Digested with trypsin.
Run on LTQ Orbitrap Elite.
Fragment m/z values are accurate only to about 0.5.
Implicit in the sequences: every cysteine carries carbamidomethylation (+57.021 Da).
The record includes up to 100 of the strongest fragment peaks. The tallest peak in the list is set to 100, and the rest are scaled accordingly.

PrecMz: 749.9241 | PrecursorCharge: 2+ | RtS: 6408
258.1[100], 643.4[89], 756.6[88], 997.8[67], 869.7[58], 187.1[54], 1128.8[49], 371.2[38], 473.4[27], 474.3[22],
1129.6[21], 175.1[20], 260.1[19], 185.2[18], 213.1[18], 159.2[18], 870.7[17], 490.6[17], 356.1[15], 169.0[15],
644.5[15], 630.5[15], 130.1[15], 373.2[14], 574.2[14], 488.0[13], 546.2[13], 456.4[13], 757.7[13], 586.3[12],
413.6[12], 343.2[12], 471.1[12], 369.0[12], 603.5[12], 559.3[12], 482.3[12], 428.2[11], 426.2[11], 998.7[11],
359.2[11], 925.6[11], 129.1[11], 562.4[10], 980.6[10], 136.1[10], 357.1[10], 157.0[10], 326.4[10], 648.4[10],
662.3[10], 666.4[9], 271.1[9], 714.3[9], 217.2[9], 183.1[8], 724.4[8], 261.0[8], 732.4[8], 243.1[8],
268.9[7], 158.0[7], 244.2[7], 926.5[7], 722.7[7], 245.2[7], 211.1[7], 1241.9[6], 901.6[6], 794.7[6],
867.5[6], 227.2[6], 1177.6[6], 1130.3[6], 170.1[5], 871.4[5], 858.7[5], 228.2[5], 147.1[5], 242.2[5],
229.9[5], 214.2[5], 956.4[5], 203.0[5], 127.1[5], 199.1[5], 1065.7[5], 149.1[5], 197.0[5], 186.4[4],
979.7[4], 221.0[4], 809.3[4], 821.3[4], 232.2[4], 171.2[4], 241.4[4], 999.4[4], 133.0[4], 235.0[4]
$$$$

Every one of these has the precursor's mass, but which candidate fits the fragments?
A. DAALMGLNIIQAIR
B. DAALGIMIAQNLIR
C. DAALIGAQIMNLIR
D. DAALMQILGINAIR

DAALMQILGINAIR, choice D. Matched b and y ions stand at 10 for A, 9 for B, 6 for C and 14 for D.

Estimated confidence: 99%
Interpreted peaks:
  159.2 a2
  169.0 b2-H2O
  175.1 y1
  187.1 b2
  258.1 b3
  343.2 a4
  359.2 y3
  371.2 b4
  456.4 y4-NH3
  473.4 y4
  586.3 y5
  630.5 b6
  643.4 y6
  644.5 y6 iso1
  756.6 y7
  757.7 y7 iso1
  869.7 y8
  870.7 y8 iso1
  979.7 y9-H2O
  980.6 y9-NH3
  997.8 y9
  998.7 y9 iso1
  1128.8 y10
  1129.6 y10 iso1
  1241.9 y11